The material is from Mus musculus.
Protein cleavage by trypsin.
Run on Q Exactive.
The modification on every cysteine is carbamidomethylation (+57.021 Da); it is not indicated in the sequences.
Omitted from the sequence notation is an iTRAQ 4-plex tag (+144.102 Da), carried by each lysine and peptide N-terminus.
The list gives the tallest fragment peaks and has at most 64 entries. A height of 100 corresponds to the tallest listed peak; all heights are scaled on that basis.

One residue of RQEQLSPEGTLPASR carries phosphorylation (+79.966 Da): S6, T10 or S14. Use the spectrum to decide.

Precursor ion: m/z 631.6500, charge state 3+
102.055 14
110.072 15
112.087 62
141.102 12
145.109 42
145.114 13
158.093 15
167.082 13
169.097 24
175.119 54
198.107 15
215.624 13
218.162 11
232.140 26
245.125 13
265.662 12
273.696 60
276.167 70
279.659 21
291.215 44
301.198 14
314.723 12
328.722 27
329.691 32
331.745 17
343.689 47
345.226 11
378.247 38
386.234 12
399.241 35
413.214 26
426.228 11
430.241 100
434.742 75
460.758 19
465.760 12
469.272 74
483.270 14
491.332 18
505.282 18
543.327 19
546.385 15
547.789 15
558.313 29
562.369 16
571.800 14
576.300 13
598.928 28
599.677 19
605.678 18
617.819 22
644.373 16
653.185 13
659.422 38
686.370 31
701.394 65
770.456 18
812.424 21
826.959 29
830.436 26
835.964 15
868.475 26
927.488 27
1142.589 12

Evidence: y7 at 701.394, y8 at 830.436 and y9 at 927.488. Fits S6. Does not fit T10. Ion evidence (y4 at 430.241, y7 at 701.394 and y9 at 927.488) fits S6, not S14. It sits on S6: RQEQLS(+79.97)PEGTLPASR.

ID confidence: very high, 99%
Fragment ions:
  102.055 imm. E
  112.087 imm. R-NH3
  145.109 tag ion
  158.093 y1-NH3
  175.119 y1
  215.624 y4++
  245.125 y2-NH3
  279.659 b3++
  343.689 b4++
  413.214 y4-NH3
  430.241 y4
  434.742 b6-H3PO4++
  483.270 b7-H3PO4++
  543.327 y5
  547.789 b8-H3PO4++
  558.313 b3
  576.300 b9-H3PO4++
  644.373 y6
  686.370 b4
  701.394 y7
  812.424 y8-H2O
  830.436 y8
  868.475 b6-H3PO4
  927.488 y9